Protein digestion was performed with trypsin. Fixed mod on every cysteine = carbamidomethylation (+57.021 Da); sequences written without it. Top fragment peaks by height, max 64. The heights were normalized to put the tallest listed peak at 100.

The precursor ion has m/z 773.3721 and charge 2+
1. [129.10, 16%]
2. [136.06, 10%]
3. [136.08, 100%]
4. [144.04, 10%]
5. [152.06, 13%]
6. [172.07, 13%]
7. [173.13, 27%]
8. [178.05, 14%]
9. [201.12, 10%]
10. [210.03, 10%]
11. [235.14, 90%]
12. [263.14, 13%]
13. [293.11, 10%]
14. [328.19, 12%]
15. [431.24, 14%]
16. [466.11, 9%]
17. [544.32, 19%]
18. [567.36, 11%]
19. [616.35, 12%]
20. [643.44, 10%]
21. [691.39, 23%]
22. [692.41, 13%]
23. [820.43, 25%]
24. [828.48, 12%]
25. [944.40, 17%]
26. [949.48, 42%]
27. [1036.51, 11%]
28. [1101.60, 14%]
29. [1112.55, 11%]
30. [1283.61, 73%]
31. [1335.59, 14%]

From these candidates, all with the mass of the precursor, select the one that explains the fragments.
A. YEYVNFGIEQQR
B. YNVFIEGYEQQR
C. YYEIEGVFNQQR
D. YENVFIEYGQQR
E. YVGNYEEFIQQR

Option E: YVGNYEEFIQQR. Matched b and y ions: 2 for A, 1 for B, 1 for C, 2 for D and 8 for E.

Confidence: 0.99
Fragment ions: y3 at 431.24 | y4 at 544.32 | y5 at 691.39 | y6 at 820.43 | y7 at 949.48 | y8 at 1112.55 | y10 at 1283.61 | b2 at 263.14 | a2 at 235.14 | internal-GN at 172.07 | Imm-Y at 136.08